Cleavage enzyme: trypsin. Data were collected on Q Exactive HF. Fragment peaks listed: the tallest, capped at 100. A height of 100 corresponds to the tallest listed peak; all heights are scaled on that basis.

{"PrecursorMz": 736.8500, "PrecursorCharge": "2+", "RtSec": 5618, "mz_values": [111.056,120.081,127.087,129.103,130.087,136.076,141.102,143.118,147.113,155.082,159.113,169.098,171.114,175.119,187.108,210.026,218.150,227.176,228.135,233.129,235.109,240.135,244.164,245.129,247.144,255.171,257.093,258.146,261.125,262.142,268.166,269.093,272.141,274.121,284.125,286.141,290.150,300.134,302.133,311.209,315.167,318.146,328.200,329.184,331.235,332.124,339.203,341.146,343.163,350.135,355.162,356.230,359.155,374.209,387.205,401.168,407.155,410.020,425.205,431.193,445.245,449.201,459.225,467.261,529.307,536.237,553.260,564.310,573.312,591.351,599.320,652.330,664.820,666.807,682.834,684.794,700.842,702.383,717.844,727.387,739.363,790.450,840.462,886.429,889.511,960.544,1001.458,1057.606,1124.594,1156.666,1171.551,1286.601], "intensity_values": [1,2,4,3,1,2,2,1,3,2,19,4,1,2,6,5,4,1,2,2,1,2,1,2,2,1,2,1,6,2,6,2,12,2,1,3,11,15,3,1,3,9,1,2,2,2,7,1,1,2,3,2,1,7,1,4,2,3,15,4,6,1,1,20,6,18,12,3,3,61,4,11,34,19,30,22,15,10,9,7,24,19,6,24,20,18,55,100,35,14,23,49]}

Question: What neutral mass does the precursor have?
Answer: It comes to 1471.685 Da, via (m/z − 1.00728) × 2.

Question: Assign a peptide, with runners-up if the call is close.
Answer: SVDGLDFSVQYDK [confident, 99%]

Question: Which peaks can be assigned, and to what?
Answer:
  1001.458 y8
  1286.601 y11
  886.429 y7
  739.363 y6
  1171.551 y10
  159.113 a2
  536.237 y4-NH3
  425.205 y3
  553.260 y4
  652.330 y5
  187.108 b2
  169.098 b2-H2O
  401.168 internal DGLD
  286.141 internal DGL
  129.103 y1-H2O
  315.167 internal SVQ
  147.113 y1
  302.133 b3
  136.076 Imm-Y
  332.124 internal DFS-H2O
  262.142 y2
  120.081 Imm-F
  350.135 internal DFS
  407.155 internal QYD
  359.155 b4
  341.146 b4-H2O
  449.201 internal DFSV
  130.087 y1-NH3
  284.125 b3-H2O

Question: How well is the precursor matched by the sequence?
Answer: Calc. m/z 736.8488, error +1.6 ppm.

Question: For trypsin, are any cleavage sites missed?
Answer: No, none.

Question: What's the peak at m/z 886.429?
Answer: At m/z 886.429 the ion is y7, which denotes the last 7 residues (FSVQYDK), charge 1+.